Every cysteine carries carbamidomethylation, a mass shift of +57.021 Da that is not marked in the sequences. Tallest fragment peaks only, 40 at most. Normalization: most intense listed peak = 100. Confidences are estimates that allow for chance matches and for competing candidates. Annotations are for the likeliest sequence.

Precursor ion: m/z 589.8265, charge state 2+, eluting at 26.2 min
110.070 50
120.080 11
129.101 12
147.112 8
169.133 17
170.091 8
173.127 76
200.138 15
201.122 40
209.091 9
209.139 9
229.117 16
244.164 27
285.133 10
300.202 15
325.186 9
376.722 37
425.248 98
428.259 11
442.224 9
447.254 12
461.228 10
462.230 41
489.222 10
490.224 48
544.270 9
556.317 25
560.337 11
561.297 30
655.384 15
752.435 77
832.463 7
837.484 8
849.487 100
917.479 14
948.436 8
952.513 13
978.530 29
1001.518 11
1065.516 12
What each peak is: {"y(2)+": 300.202, "y(3)+": 428.259, "y(4)+": 556.317, "y(5)+": 655.384, "y(6)+": 752.435, "y(6)++": 376.722, "y(7)+": 849.487, "y(7)++": 425.248, "y(8)+": 978.530, "b(2)+": 201.122, "y(7)-NH3+": 832.463, "a(2)+": 173.127, "int. VE": 229.117, "int. PVQ": 325.186}
Peptide candidates:
* TVEPPVQQPR[Dimethyl]: highly likely, 90%
Precursor error: -6.0 ppm | Bonds covered: 7 of 9 | Source protein: Cell division protein FtsA (ftsA, A5FIX0) | Protein positions: 407-416 | Measured neutral mass: 1177.638 Da | Order taken from the database: T1-V2, P9-R10

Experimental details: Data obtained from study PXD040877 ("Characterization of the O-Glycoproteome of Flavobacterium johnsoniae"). Sample species: Flavobacterium johnsoniae UW101. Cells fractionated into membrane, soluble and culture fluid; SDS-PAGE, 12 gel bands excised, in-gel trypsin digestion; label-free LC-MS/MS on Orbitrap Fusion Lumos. Experimental condition: strain: UW101; material: soluble fraction; extract: SDS-PAGE gel bands, trypsin digest. The proteins underwent trypsin digestion. The spectra were recorded on Orbitrap Fusion Lumos.